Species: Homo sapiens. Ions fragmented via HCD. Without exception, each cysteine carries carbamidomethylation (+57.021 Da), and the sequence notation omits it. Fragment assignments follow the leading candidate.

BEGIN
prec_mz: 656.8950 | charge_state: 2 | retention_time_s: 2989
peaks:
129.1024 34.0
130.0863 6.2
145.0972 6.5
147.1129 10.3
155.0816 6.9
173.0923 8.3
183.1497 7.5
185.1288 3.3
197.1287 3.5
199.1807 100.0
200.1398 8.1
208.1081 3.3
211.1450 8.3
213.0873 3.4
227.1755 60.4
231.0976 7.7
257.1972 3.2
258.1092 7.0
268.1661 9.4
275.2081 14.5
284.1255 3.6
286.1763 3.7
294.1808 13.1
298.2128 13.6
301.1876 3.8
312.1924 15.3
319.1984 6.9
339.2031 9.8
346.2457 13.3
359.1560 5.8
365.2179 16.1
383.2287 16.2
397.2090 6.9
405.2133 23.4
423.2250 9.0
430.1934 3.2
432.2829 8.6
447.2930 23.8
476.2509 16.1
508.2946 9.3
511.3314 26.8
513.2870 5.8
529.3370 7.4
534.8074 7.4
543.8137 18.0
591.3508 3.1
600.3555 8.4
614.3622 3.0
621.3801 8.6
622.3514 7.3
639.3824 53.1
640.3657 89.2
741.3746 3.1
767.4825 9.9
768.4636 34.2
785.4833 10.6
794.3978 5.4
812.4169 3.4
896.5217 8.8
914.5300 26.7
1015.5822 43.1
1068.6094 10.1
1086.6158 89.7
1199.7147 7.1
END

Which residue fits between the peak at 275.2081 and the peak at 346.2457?
The gap is 71.0376, which matches alanine (A), residue mass 71.0371.

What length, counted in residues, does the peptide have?
Residue count: 12.

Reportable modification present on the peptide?
Modifications to report: none.

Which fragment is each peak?
147.11 y1+ +K
275.21 y2+ +K
346.25 y3+ +A
447.29 y4+ +T
785.48 y7+ +QPL
914.53 y8+ +E
1015.58 y9+ +T
508.29 y9++
1086.62 y10+ +A
543.81 y10++
600.36 y11++ +L
227.18 b2+ +IL
298.21 b3+ +A
129.10 y1-H2O+
130.09 y1-NH3+
257.20 y2-H2O+
767.48 y7-H2O+
768.46 y7-NH3+
896.52 y8-H2O+
1068.61 y10-H2O+
534.81 y10-H2O++
591.35 y11-H2O++
199.18 a2+
145.10 int. AT-CO
155.08 int. AT-H2O
173.09 int. AT
183.15 int. PL-CO
185.13 int. LA
200.14 int. AK
211.15 int. PL
213.09 int. TE-H2O
231.10 int. TE
258.11 int. EQ
268.17 int. LAT-H2O
286.18 int. LAT
294.18 int. PLT-H2O
301.19 int. TAK
312.19 int. PLT
339.20 int. QPL
359.16 int. TEQ
383.23 int. PLTA
430.19 int. ATEQ

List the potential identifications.
1) ILATEQPLTAKK, 0.99

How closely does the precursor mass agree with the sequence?
Since the calculated m/z is 656.8954, the error works out to -0.6 ppm.